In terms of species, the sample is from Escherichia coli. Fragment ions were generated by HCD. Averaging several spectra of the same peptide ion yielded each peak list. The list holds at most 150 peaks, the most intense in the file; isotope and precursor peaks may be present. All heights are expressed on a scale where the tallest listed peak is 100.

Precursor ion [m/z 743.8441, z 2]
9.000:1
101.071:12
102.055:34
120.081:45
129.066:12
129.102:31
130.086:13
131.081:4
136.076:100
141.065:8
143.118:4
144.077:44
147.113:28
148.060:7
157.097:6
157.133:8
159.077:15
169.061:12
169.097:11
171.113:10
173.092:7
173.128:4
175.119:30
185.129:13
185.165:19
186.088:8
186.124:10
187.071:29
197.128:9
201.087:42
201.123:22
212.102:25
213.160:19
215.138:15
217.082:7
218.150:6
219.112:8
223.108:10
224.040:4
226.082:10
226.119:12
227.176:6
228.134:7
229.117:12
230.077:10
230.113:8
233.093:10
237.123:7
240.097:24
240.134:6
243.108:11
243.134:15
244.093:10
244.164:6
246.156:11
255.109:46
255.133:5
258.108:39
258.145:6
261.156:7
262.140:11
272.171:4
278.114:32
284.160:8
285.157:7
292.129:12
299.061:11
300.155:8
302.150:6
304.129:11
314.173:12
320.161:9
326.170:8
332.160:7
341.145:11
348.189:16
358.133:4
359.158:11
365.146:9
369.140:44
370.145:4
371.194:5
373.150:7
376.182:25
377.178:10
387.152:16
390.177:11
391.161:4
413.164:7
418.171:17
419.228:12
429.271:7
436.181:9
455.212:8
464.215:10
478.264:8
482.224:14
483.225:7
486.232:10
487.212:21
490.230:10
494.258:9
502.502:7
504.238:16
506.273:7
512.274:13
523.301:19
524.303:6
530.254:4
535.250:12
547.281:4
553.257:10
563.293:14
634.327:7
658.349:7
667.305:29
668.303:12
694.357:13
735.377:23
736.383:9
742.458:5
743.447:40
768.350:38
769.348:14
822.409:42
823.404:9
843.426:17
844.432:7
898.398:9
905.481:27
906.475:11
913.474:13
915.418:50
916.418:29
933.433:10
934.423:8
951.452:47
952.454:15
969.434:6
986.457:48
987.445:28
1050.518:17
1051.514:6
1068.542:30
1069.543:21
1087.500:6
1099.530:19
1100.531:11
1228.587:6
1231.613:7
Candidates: {"ASYN[+0.9840]VEGAFQASNK": "99%"}
Calculated mass: 1485.6736 Da | Bonds covered: 10 of 13 | Organism: Escherichia coli | Stretches of unproven order: A1-S2, Y3-N4, G7-A8
Annotation: immonium Q (101.071); immonium E (102.055); immonium F (120.081); y1-H2O (129.102); y1-NH3 (130.086); a2 (131.081); immonium Y (136.076); b2-H2O (141.065); y1 (147.113); b2 (159.077); internal EGA-H2O (240.097); internal EGA (258.108); y2 (261.156); b3-H2O (304.129); y3 (348.189); y4 (419.228); y5-NH3 (530.254); y5 (547.281); y6 (694.357); y8 (822.409); y8 M+1 (823.404); y9-H2O (933.433); y9-NH3 (934.423); y9 (951.452); y9 M+1 (952.454); y10 (1050.518); y10 M+1 (1051.514)